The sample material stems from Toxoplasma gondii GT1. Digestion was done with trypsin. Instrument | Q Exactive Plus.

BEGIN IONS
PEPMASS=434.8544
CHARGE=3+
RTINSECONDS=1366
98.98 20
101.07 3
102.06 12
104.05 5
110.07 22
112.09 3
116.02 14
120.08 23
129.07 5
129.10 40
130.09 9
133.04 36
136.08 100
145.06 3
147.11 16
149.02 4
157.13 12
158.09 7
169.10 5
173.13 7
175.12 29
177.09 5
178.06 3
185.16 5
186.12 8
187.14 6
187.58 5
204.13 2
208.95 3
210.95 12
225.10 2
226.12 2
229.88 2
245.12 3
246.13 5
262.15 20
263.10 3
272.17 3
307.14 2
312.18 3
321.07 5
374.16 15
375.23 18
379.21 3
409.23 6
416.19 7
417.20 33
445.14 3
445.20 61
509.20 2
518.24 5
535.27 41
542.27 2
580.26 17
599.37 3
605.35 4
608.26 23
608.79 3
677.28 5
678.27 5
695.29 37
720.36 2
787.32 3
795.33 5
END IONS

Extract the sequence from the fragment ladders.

In neutral form, the 3+ precursor at m/z 434.8544 has a mass of 1301.541 Da.

y ions, from the C-terminus, starting at water plus a proton (19.018):
y1 175.12: +156.10 = R
y2 262.15: +87.03 = S
y3 375.23: +113.08 = L/I
y4 535.27: +160.04 = C(+57.02)
y5 695.29: +160.02 = C(+57.02)
Going from the last y ion to the whole peptide (MH+): 607.26 = a gap, left open

Beginning at a proton (1.007), read the b ions from the N-terminus:
b(n) 374.16: +373.15 = a gap, left open
b(n) 445.20: +71.04 = A
b(n) 608.26: +163.06 = Y

Putting the steps together: (373.15 Da)AYC[+57.0215]C[+57.0215]LSR. This is not a full sequence. Read L as L or I.

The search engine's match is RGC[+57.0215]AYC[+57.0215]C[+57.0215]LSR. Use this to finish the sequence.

373.15: RGC[+57.0215], 373.153 by calculation
Whole peptide: calculated 1301.543 Da, measured 1301.541.

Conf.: 0.99
Ions assigned: 175.12 is y1; 262.15 is y2; 375.23 is y3; 535.27 is y4; 695.29 is y5; 374.16 is b3; 187.58 is b3(2+); 445.20 is b4; 608.26 is b5; 158.09 is y1-NH3; 245.12 is y2-NH3; 518.24 is y4-NH3; 678.27 is y5-NH3; 417.20 is a4; 580.26 is a5; 321.07 is int. C[+57.0215]C[+57.0215]; 112.09 is imm. R-NH3; 133.04 is imm. C(cam); 136.08 is imm. Y